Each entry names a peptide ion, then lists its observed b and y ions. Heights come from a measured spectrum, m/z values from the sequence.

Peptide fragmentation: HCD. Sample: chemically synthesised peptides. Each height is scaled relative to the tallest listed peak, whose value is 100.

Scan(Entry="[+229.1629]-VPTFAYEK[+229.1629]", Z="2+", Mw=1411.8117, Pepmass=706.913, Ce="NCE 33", mz_values=[329.239, 376.276, 426.291, 505.318, 527.339, 542.797, 668.382, 674.407, 739.419, 745.445, 886.487, 908.508, 987.535, 1037.551, 1084.588], intensity_values=[100, 18, 1, 10, 3, 8, 12, 3, 11, 4, 6, 2, 4, 2, 68], label=["b1", "y1", "b2", "y2", "b3", "y7 2+", "y3", "b4", "y4", "b5", "y5", "b6", "y6", "b7", "y7"])

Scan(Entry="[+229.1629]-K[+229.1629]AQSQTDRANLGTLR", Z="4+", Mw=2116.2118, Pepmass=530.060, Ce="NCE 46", mz_values=[175.119, 288.203, 294.218, 329.736, 389.251, 393.766, 437.282, 446.272, 450.772, 458.602, 501.311, 520.295, 551.835, 557.990, 558.810, 559.356, 576.997, 587.428, 609.348, 610.679, 622.839, 648.374, 666.355, 673.399, 730.384, 744.436, 765.903, 864.992], intensity_values=[100, 10, 13, 13, 5, 29, 23, 39, 30, 10, 20, 21, 9, 5, 5, 18, 14, 4, 35, 4, 4, 6, 12, 20, 6, 29, 13, 3], label=["y1", "y2", "b1 2+", "b2 2+", "y3", "b3 2+", "b4 2+", "y4", "y8 2+", "b8 3+", "b5 2+", "b10 3+", "b6 2+", "b11 3+", "y10 2+", "y5", "b12 3+", "b1", "b7 2+", "b13 3+", "y11 2+", "b14 3+", "y12 2+", "y6", "y13 2+", "y7", "y14 2+", "b12 2+"])

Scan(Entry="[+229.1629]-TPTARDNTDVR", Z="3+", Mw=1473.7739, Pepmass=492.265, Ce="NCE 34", mz_values=[175.119, 274.187, 331.218, 378.732, 436.245, 490.262, 493.267, 529.318, 543.791, 572.789, 600.355, 601.304, 604.305, 650.838, 719.332], intensity_values=[19, 96, 11, 3, 4, 1, 2, 5, 3, 3, 3, 100, 4, 3, 4], label=["y1", "y2", "b1", "b5 2+", "b6 2+", "y4", "b7 2+", "b3", "b8 2+", "y10 2+", "b4", "b9 2+", "y5", "b10 2+", "y6"])

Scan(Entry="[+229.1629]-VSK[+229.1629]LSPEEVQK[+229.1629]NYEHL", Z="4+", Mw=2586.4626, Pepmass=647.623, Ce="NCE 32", mz_values=[132.102, 269.161, 329.239, 387.268, 398.203, 443.810, 487.326, 516.787, 561.267, 580.817, 600.374, 630.351, 638.394, 664.895, 675.310, 676.408, 714.429, 730.763, 773.777, 778.458, 807.920, 1032.568], intensity_values=[3, 57, 3, 4, 5, 6, 32, 2, 2, 3, 19, 7, 30, 49, 4, 34, 15, 30, 100, 7, 3, 2], label=["y1", "y2", "b1", "b3 2+", "y3", "b4 2+", "b5 2+", "y6 2+", "y4", "y7 2+", "b7 2+", "y8 2+", "b11 3+", "b8 2+", "y5", "b12 3+", "b9 2+", "b13 3+", "b14 3+", "b10 2+", "y11 2+", "y6"])

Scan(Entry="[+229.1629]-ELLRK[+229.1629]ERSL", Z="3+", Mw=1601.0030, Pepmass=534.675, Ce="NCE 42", mz_values=[132.102, 219.134, 359.213, 371.245, 375.235, 431.271, 472.297, 504.278, 509.322, 549.874, 565.864, 585.381, 614.395, 622.406, 741.482, 861.536], intensity_values=[17, 26, 96, 17, 70, 13, 87, 13, 17, 9, 30, 48, 100, 43, 13, 9], label=["y1", "y2", "b1", "b4 2+", "y3", "y5 2+", "b2", "y4", "y6 2+", "b5 2+", "y7 2+", "b3", "b6 2+", "y8 2+", "b4", "y5"])

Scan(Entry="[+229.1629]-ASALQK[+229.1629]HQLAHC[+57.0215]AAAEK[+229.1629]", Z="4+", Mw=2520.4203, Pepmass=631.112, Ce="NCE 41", mz_values=[301.207, 376.276, 388.239, 398.917, 441.603, 459.276, 479.298, 502.977, 505.318, 508.263, 529.342, 548.663, 572.361, 576.355, 597.872, 602.007, 625.686, 647.393, 661.901, 700.419, 718.430, 753.961, 822.491, 878.460, 1015.519], intensity_values=[9, 61, 3, 20, 77, 19, 39, 26, 45, 8, 66, 14, 18, 62, 69, 10, 5, 61, 73, 13, 100, 45, 7, 32, 7], label=["b1", "y1", "b2", "b7 3+", "b8 3+", "b3", "b9 3+", "b10 3+", "y2", "y7 2+", "b6 2+", "b11 3+", "b4", "y3", "b7 2+", "b12 3+", "b13 3+", "y4", "b8 2+", "b5", "y5", "b10 2+", "b11 2+", "y6", "y7"])

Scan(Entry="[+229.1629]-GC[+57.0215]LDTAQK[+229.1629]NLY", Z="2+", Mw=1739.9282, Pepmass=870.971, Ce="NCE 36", mz_values=[287.192, 447.222, 560.306, 666.871, 675.333, 723.892, 766.466, 776.381, 780.434, 847.418, 894.525, 965.562, 975.477, 1066.609, 1181.636, 1294.720, 1454.751], intensity_values=[14, 28, 14, 25, 100, 73, 55, 33, 20, 35, 17, 16, 38, 34, 12, 6, 5], label=["b1", "b2", "b3", "b8 2+", "b4", "b9 2+", "y4", "b5", "b10 2+", "b6", "y5", "y6", "b7", "y7", "y8", "y9", "y10"])

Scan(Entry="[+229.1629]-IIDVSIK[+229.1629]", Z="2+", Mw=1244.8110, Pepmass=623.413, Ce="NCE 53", mz_values=[343.254, 376.276, 456.338, 489.360, 571.365, 576.392, 670.434, 675.460, 757.466, 790.487], intensity_values=[87, 50, 21, 12, 100, 16, 14, 12, 6, 3], label=["b1", "y1", "b2", "y2", "b3", "y3", "b4", "y4", "b5", "y5"])

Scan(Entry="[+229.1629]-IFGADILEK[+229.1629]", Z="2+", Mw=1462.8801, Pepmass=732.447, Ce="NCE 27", mz_values=[343.254, 376.276, 490.323, 505.318, 561.324, 618.402, 731.486, 733.408, 846.492, 917.551, 959.576, 974.572, 1088.619, 1121.640], intensity_values=[96, 53, 35, 24, 4, 44, 68, 100, 34, 8, 12, 26, 20, 57], label=["b1", "y1", "b2", "y2", "y8 2+", "y3", "y4", "b5", "b6", "y6", "b7", "y7", "b8", "y8"])

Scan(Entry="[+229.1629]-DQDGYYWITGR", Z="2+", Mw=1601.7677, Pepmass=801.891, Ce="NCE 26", mz_values=[175.119, 232.140, 333.188, 345.197, 446.272, 473.256, 588.283, 632.352, 795.415, 808.367, 971.431, 1015.500, 1130.526, 1157.510, 1258.585, 1270.594, 1371.642, 1428.663], intensity_values=[14, 6, 8, 27, 7, 6, 100, 8, 6, 13, 26, 90, 10, 21, 19, 14, 4, 8], label=["y1", "y2", "y3", "b1", "y4", "b2", "b3", "y5", "y6", "b5", "b6", "y8", "y9", "b7", "y10", "b8", "b9", "b10"])

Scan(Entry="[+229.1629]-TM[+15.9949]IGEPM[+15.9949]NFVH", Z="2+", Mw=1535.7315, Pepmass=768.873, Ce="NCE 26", mz_values=[156.077, 255.145, 331.218, 402.214, 516.257, 591.337, 648.359, 777.401, 874.454, 946.409, 1021.490, 1135.532, 1282.601, 1381.669], intensity_values=[100, 24, 3, 6, 4, 9, 4, 78, 2, 2, 5, 6, 13, 29], label=["y1", "y2", "b1", "y3", "y4", "b3", "b4", "b5", "b6", "y8", "b7", "b8", "b9", "b10"])